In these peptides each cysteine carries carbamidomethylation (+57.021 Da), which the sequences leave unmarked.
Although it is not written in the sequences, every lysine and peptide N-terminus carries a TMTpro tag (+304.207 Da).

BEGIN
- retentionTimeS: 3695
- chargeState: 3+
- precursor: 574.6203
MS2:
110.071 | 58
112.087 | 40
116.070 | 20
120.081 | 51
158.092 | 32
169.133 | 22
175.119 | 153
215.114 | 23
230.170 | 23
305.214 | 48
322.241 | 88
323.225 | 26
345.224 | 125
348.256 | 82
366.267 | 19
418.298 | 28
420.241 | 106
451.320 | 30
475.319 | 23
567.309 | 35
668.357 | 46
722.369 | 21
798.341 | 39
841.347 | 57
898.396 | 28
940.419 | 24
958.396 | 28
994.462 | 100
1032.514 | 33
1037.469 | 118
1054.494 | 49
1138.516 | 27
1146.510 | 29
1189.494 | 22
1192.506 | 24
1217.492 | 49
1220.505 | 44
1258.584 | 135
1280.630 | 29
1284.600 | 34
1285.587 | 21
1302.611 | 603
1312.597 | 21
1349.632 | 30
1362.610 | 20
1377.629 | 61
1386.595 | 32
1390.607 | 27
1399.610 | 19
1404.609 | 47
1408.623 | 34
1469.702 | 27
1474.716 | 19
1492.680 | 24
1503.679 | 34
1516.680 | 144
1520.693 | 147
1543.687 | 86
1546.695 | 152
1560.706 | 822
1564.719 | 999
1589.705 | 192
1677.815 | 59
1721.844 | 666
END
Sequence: DFTPVCTTELGR and a sodium ion in place of a proton (+21.982 Da), position not fixed by the fragments
Estimated confidence: 40%
Annotation: 112.087 immonium R-NH3, 120.081 immonium F, 158.092 y1-NH3+, 175.119 y1+, 215.114 y2-NH3+, 305.214 whole tag, 345.224 y3+, 420.241 b1+, 567.309 b2+, 668.357 b3+, 841.347 y7-NH3+, 940.419 y8-NH3+, 1037.469 y9-NH3+, 1054.494 y9+, 1138.516 y10-NH3+, 1284.600 y11-H2O+, 1285.587 y11-NH3+, 1302.611 y11+, 1349.632 a9+, 1377.629 b9+, 1721.844 p+

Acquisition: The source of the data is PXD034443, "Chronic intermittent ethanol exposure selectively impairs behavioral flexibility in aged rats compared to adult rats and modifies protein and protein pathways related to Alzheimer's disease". Source species: Rattus norvegicus. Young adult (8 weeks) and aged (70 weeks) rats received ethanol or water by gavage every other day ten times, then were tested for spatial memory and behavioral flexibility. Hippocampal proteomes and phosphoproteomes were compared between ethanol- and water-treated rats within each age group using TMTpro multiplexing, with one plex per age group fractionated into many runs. The sample: material: hippocampus; time: aged (70 weeks old at start); tmt mix: ethanol gavage and water gavage rats; fraction: 21. The peptides come from proteins digested with trypsin. Instrument = Q Exactive HF.